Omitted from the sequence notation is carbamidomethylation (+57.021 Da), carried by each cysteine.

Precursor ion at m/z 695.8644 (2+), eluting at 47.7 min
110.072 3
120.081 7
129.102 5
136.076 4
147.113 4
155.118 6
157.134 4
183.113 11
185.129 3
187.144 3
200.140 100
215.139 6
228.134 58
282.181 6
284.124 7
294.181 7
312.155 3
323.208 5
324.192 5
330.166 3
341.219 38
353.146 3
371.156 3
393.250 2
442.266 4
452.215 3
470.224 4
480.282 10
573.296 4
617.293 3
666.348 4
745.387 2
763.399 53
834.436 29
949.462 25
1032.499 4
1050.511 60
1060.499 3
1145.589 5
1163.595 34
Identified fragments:
mz,ion
147.113,y1
294.181,y2
393.250,y3
480.282,y4
666.348,y6
763.399,y7
834.436,y8
949.462,y9
1050.511,y10
1163.595,y11
228.134,b2
341.219,b3
442.266,b4
129.102,y1-H2O
745.387,y7-H2O
1032.499,y10-H2O
1145.589,y11-H2O
573.296,y11-H2O^2
323.208,b3-H2O
324.192,b3-NH3
200.140,a2
187.144,internal LT-CO
215.139,internal LT
284.124,internal DAP
312.155,internal LTD-H2O
330.166,internal LTD
371.156,internal PGES
470.224,internal PGESV
617.293,internal PGESVF
120.081,Imm-F
Assignment: NLLTDAPGESVFK - 99%
Modifications: none
Formula: C62H99N15O21
Mass error: +0.2 ppm
Bonds covered: 10 of 12

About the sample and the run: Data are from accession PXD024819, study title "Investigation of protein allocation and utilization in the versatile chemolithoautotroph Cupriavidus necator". The analysed material came from Cupriavidus necator H16. The sample: strain: H16 (DSM 428); genome: GCA_000009285.2; material: whole cells; setting: chemostat steady state; medium: minimal medium, ammonium limitation (fructose carbon source); dilution rate: 0.20 per hour. The proteins were cleaved with trypsin. The instrument was Q Exactive HF, and the fragmentation method was HCD.